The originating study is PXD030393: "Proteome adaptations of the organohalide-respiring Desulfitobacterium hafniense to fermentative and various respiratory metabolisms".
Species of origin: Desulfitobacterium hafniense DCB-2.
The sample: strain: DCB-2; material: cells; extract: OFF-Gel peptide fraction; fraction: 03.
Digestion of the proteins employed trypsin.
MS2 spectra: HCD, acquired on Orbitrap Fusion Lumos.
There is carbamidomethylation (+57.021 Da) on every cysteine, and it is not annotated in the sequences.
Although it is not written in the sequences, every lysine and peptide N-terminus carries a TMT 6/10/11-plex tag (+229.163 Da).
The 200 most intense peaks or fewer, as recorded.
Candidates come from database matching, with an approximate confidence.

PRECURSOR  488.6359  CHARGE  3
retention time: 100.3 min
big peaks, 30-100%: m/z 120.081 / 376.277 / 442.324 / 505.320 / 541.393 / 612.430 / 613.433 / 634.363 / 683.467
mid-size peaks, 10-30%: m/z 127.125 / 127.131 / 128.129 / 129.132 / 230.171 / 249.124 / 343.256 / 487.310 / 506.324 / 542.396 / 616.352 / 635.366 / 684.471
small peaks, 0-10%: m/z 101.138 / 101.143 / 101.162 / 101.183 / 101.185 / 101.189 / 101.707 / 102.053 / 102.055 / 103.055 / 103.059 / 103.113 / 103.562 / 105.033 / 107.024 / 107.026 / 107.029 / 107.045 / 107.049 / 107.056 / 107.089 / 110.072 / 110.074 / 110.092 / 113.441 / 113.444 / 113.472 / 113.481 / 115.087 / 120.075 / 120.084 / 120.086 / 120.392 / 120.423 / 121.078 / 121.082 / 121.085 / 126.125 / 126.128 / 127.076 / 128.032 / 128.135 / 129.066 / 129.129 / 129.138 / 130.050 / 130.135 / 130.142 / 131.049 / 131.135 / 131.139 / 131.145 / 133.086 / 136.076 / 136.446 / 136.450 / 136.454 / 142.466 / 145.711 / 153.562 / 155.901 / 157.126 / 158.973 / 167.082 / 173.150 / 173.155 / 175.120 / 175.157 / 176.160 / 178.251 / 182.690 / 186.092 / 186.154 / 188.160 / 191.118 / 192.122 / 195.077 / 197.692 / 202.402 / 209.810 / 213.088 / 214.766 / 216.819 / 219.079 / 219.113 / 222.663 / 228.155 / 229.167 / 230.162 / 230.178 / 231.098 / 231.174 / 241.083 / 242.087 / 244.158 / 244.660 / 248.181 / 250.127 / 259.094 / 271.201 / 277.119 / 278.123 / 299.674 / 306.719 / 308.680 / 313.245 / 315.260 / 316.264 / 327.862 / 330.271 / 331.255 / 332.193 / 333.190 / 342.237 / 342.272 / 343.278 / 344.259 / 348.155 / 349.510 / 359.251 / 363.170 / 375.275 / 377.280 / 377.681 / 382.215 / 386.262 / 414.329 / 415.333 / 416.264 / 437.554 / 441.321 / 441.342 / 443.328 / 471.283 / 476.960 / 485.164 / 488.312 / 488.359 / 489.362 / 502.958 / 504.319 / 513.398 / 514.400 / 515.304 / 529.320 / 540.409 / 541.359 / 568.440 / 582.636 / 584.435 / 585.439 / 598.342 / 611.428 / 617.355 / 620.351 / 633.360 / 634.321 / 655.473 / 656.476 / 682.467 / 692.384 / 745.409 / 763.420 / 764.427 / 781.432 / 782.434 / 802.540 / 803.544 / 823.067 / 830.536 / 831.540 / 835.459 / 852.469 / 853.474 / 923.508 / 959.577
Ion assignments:
mz,ion
376.277,y1
505.320,y2
634.363,y3
781.432,y4
852.469,y5
923.508,y6
343.256,b1
442.324,b2
541.393,b3
612.430,b4
683.467,b5
830.536,b6
959.577,b7
359.251,y1-NH3
487.310,y2-H2O
244.158,y2-H2O++
616.352,y3-H2O
308.680,y3-H2O++
763.420,y4-H2O
382.215,y4-H2O++
315.260,a1
414.329,a2
513.398,a3
584.435,a4
655.473,a5
802.540,a6
191.118,internal-AF-CO
219.113,internal-AF
231.098,internal-EE-CO
241.083,internal-EE-H2O
249.124,internal-FE-CO
259.094,internal-EE
277.119,internal-FE
348.155,internal-AFE
102.055,E immonium
120.081,F immonium
230.171,cleaved tag
126.125,reporter ion
126.128,reporter ion
127.125,reporter ion
127.131,reporter ion
128.129,reporter ion
128.135,reporter ion
129.129,reporter ion
129.132,reporter ion
129.138,reporter ion
130.135,reporter ion
130.142,reporter ion
131.135,reporter ion
131.139,reporter ion
131.145,reporter ion
103.059,E immonium isotope
192.122,internal-AF-CO isotope
231.174,cleaved tag isotope
242.087,internal-EE-H2O isotope
244.660,y2-H2O++ isotope
250.127,internal-FE-CO isotope
278.123,internal-FE isotope
316.264,a1 isotope
344.259,b1 isotope
377.280,y1 isotope
415.333,a2 isotope
443.328,b2 isotope
488.312,y2-H2O isotope
506.324,y2 isotope
514.400,a3 isotope
542.396,b3 isotope
585.439,a4 isotope
613.433,b4 isotope
617.355,y3-H2O isotope
635.366,y3 isotope
656.476,a5 isotope
684.471,b5 isotope
764.427,y4-H2O isotope
782.434,y4 isotope
803.544,a6 isotope
831.540,b6 isotope
853.474,y5 isotope
Peptide candidates:
1. LVVAAFEEK - confident
Molecular formula: C63[13C]8H116N12[15N]2O18
Monoisotopic mass: 1462.8801 Da
Precursor error: +3.9 ppm
Intensity explained: 91%
Bond coverage: 8 of 8
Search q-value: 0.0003
Protein match: Zinc-finger domain-containing protein (Dhaf_1113, B8FZU9)
Measured neutral mass: 1462.886 Da
Order not shown by the fragments: none